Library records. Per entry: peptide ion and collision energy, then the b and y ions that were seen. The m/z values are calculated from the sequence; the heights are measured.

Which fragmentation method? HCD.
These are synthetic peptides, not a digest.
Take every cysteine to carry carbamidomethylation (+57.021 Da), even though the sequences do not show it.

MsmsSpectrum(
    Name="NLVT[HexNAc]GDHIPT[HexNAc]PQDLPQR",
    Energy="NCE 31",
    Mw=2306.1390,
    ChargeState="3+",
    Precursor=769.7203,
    mass_to_charge=np.array([228.134, 327.203, 400.230, 427.230, 513.314, 628.341, 853.453, 1053.521, 1254.632]),
    intensity=np.array([51, 45, 47, 7, 94, 10, 57, 100, 77]),
    assignment=["b2", "b3", "y3", "y7(2+)", "y4", "y5", "y7", "b8", "y9"]
)

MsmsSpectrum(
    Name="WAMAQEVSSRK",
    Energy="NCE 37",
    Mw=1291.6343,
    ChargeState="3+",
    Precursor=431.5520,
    mass_to_charge=np.array([147.113, 239.143, 258.124, 288.677, 303.214, 389.164, 390.246, 417.227, 452.746, 460.201, 477.278, 518.266, 576.346, 588.260, 705.389, 833.448, 904.485]),
    intensity=np.array([8, 6, 18, 3, 3, 9, 14, 1, 4, 19, 100, 1, 46, 2, 38, 13, 18]),
    assignment=["y1", "y4(2+)", "b2", "y5(2+)", "y2", "b3", "y3", "y7(2+)", "y8(2+)", "b4", "y4", "y9(2+)", "y5", "b5", "y6", "y7", "y8"]
)

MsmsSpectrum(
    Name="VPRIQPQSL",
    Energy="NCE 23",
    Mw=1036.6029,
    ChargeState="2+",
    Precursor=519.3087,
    mass_to_charge=np.array([132.102, 197.128, 219.134, 297.690, 346.216, 347.193, 353.230, 410.245, 444.245, 453.761, 466.314, 469.775, 572.304, 594.372, 691.425, 819.484, 841.489, 906.516, 938.542]),
    intensity=np.array([6, 1, 39, 3, 4, 2, 3, 38, 59, 52, 4, 8, 2, 100, 2, 49, 2, 8, 6]),
    assignment=["y1", "b2", "y2", "b5(2+)", "b6(2+)", "y3", "b3", "b7(2+)", "y4", "b8(2+)", "b4", "y8(2+)", "y5", "b5", "b6", "b7", "y7", "b8", "y8"]
)

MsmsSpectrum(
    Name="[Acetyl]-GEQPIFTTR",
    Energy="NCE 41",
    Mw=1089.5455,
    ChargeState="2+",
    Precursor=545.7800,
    mass_to_charge=np.array([175.119, 229.082, 276.167, 357.140, 367.713, 377.214, 524.283, 637.367, 734.420, 862.478]),
    intensity=np.array([49, 30, 10, 3, 4, 21, 45, 24, 100, 10]),
    assignment=["y1", "b2", "y2", "b3", "y6(2+)", "y3", "y4", "y5", "y6", "y7"]
)

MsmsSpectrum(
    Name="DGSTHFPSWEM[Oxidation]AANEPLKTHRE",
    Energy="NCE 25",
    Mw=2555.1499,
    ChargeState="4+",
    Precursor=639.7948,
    mass_to_charge=np.array([148.060, 440.754, 471.570, 508.217, 514.584, 562.296, 572.738, 576.611, 597.815, 633.333, 637.972, 645.263, 646.256, 681.775, 686.995, 706.851, 771.372, 795.374, 803.706, 829.348, 864.412, 880.500, 1015.427, 1144.469]),
    intensity=np.array([18, 7, 21, 7, 11, 18, 14, 14, 43, 86, 11, 18, 18, 4, 4, 100, 43, 4, 4, 25, 4, 4, 18, 7]),
    assignment=["y1", "y7(2+)", "y12(3+)", "b9(2+)", "y13(3+)", "y9(2+)", "b10(2+)", "y14(3+)", "y10(2+)", "y11(2+)", "y16(3+)", "b6", "b11(2+)", "b12(2+)", "y17(3+)", "y12(2+)", "y13(2+)", "y20(3+)", "b21(3+)", "b8", "y14(2+)", "y7", "b9", "b10"]
)

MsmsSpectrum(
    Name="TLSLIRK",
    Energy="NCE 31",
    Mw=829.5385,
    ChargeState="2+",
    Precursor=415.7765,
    mass_to_charge=np.array([147.113, 215.139, 302.171, 303.214, 308.711, 365.253, 416.298, 529.382, 616.414, 729.498]),
    intensity=np.array([3, 15, 2, 2, 6, 5, 11, 10, 100, 4]),
    assignment=["y1", "b2", "b3", "y2", "y5(2+)", "y6(2+)", "y3", "y4", "y5", "y6"]
)

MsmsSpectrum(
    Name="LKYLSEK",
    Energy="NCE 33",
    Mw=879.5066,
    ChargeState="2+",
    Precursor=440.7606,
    mass_to_charge=np.array([147.113, 242.186, 276.155, 363.187, 384.219, 405.250, 476.271, 639.335, 767.430]),
    intensity=np.array([25, 10, 13, 56, 16, 8, 26, 100, 28]),
    assignment=["y1", "b2", "y2", "y3", "y6(2+)", "b3", "y4", "y5", "y6"]
)

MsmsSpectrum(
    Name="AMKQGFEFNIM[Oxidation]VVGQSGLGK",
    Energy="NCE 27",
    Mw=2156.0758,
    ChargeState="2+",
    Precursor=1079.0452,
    mass_to_charge=np.array([204.134, 331.180, 374.240, 459.238, 461.272, 516.260, 646.352, 663.328, 745.420, 792.371, 844.489, 913.959, 939.439, 978.006, 991.524, 1043.527, 1104.608, 1166.566, 1218.651, 1365.719, 1412.670, 1494.762, 1511.739, 1698.852, 1826.911]),
    intensity=np.array([19, 14, 23, 32, 36, 11, 100, 18, 44, 18, 26, 10, 16, 49, 30, 19, 12, 11, 32, 26, 22, 20, 23, 26, 10]),
    assignment=["y2", "b3", "y4", "b4", "y5", "b5", "y7", "b6", "y8", "b7", "y9", "y17(2+)", "b8", "y18(2+)", "y10", "y19(2+)", "y11", "b10", "y12", "y13", "b12", "y14", "b13", "y16", "y17"]
)

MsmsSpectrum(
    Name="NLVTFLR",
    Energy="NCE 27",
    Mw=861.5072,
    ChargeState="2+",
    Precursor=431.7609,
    mass_to_charge=np.array([175.119, 228.134, 288.203, 327.203, 435.271, 536.319, 635.388, 748.472]),
    intensity=np.array([5, 23, 3, 10, 9, 63, 100, 3]),
    assignment=["y1", "b2", "y2", "b3", "y3", "y4", "y5", "y6"]
)